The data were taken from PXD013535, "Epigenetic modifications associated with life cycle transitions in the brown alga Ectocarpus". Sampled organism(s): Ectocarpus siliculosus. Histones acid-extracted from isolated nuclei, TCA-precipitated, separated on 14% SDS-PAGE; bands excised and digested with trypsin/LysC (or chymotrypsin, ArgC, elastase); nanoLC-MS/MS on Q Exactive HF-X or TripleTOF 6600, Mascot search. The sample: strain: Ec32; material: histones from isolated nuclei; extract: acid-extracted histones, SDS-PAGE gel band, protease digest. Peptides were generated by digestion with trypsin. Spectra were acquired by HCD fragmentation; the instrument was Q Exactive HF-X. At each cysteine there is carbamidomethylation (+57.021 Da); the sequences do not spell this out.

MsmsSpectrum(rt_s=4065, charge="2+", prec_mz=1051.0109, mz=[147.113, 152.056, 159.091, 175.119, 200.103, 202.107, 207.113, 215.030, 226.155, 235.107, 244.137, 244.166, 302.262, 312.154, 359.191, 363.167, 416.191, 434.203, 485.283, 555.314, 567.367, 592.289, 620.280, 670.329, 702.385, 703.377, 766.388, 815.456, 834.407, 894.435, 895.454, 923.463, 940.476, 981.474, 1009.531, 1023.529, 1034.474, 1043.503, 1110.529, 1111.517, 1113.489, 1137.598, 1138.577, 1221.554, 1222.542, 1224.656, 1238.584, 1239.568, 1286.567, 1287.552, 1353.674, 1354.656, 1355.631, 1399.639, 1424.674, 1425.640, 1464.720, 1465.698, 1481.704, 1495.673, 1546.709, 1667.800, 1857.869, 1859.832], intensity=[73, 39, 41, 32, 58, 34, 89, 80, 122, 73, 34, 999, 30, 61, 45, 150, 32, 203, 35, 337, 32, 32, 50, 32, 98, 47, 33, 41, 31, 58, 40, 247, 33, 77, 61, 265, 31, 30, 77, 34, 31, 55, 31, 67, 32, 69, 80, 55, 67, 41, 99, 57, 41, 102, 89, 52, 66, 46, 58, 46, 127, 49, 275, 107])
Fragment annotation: 147.113 is y1 +K, 244.166 is y2 +P, 359.191 is y3 +D, 555.314 is y5 +PV, 702.385 is y6 +F, 815.456 is y7 +L, 1009.531 is y9 +GH, 1137.598 is y11 +GA, 1224.656 is y12 +S, 1353.674 is y13 +E, 1667.800 is y15 +WQ, 834.407 is y15^2, 235.107 is b2 +SF, 363.167 is b3 +Q, 434.203 is b4 +A, 620.280 is b5 +W, 1286.567 is b12, 1399.639 is b13 +L, 1546.709 is b14 +F, 1857.869 is b17 +PVD, 226.155 is y2-H2O, 1464.720 is y14-NH3, 416.191 is b4-H2O, 207.113 is a2, 592.289 is a5, 200.103 is internal-QA, 312.154 is internal-PVD, 159.091 is immonium W
Possible identities: {"SFQAWQESGAGHLFPVDPK": "99%"}
PTMs: none
Molecular formula: C97H137N25O28
Calculated mass: 2100.0065 Da
Matched intensity: 62%
Stretches of unproven order: S1-F2, G9-A10, G11-H12, P15-V16